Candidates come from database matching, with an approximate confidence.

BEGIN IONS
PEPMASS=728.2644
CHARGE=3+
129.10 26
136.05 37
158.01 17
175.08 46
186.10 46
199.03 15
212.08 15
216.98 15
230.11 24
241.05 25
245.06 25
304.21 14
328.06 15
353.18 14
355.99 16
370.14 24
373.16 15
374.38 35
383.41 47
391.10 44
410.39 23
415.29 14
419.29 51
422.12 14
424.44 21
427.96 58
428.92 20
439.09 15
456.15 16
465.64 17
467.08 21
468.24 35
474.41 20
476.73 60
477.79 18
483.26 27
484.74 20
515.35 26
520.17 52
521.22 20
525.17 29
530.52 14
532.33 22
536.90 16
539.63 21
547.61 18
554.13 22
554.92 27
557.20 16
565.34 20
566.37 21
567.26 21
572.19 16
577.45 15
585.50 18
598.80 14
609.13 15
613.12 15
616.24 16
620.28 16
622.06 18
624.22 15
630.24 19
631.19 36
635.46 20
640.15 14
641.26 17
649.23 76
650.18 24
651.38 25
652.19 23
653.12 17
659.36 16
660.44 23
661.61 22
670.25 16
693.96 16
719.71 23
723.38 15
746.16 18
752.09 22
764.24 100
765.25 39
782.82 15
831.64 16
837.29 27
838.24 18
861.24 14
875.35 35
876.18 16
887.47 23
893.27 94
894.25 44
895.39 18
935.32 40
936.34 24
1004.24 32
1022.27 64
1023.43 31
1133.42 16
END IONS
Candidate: NVRS(ph)DVS(ph)DQEEDEESER
ID confidence: almost certain
Runners-up: none found
Molecular formula: C77H125N25O45P2; Monoisotopic mass: 2181.7737 Da; Error: -1.0 ppm; Share of listed intensity explained: 35%; Taxon: Mus musculus; Residues whose order the peaks leave open: N1-R3, S4-Q9
Labelled peaks: y(6)+ 764.24 | y(7)+ 893.27 | y(5)+ 649.23 | y(8)+ 1022.27 | y(4)+ 520.17 | a(2)+ 186.10 | y(1)+ 175.08 | y(3)+ 391.10 | y(7)+ isotope 894.25 | b(8)-H3PO4+ 935.32 | y(6)+ isotope 765.25 | b(8)-H3PO4++ 468.24 | y(8)+ isotope 1023.43 | b(8)-H3PO4+ isotope 936.34 | y(5)+ isotope 650.18 | b(3)+ 370.14 | b(9)-H3PO4++ 532.33 | y(4)+ isotope 521.22 | y(1)-NH3+ 158.01 | y(3)-H2O+ 373.16 | a(5)+ or y(10)-H2O++ 624.22 | y(2)+ 304.21 | b(3)-NH3+ 353.18

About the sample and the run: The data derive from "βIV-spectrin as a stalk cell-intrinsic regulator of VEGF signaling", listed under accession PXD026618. The sample derives from Mus musculus. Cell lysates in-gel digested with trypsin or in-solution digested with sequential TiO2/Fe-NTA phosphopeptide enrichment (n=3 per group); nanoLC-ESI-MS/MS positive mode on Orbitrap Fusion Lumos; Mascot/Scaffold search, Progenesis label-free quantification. Experimental condition: material: endothelial cells; extract: phosphopeptide enrichment, TiO2. Instrument = Orbitrap Fusion Lumos. Low-resolution MS/MS; allow 0.5 m/z on fragment masses.